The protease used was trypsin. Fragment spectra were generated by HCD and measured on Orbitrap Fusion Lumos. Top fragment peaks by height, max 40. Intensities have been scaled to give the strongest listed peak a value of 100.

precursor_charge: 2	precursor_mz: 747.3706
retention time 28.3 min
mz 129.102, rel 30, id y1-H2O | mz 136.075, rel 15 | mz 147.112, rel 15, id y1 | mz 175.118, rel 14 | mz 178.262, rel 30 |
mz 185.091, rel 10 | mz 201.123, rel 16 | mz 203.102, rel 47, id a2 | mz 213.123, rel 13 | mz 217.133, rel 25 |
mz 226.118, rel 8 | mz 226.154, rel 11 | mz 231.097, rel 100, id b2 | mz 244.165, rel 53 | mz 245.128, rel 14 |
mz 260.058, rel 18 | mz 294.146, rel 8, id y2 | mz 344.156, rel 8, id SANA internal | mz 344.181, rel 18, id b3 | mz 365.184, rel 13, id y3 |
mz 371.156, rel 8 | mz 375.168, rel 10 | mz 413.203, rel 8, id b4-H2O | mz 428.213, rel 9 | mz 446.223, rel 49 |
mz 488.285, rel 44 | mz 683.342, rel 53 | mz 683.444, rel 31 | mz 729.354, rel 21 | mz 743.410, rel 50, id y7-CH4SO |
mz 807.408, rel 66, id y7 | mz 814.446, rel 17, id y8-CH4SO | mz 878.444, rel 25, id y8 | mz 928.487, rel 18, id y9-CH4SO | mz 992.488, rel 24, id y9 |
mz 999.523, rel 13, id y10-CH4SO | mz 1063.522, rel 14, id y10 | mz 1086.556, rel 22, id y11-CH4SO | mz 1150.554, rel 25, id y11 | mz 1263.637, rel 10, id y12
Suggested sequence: TELSANAPTMIAM[Oxidation]K, 99%
Chemical formula: C62H108N16O22S2
Mass error: +0.1 ppm